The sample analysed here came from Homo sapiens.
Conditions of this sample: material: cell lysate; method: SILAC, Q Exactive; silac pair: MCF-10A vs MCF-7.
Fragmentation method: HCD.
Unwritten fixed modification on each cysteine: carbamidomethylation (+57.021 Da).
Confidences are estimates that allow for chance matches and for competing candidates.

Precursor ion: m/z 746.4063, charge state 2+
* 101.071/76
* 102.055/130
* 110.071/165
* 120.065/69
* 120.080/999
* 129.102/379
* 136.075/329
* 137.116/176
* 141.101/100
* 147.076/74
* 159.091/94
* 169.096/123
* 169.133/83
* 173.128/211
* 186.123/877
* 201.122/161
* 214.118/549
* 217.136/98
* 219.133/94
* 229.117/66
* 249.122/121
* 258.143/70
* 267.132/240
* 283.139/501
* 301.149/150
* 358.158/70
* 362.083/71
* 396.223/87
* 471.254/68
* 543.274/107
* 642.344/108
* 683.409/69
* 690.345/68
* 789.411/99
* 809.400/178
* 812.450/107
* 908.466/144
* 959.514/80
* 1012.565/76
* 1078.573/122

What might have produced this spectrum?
{"NVSIGIVGKDLEFT": 0.99}

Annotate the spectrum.
y1 120.065
y2 267.132
y7 809.400
y8 908.466
y10 1078.573
b2 214.118
b3 301.149
b5 471.254
b7 683.409
y1-18 102.055
y2-18 249.122
b3-18 283.139
b4-18 396.223
a2 186.123
internal-SI-28 173.128
internal-SI 201.122
internal-DL 229.117
internal-SIG 258.143
internal-DLE 358.158
immonium F 120.080

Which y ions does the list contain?
y1, y2, y7, y8 and y10.

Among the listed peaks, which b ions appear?
b2, b3, b5 and b7.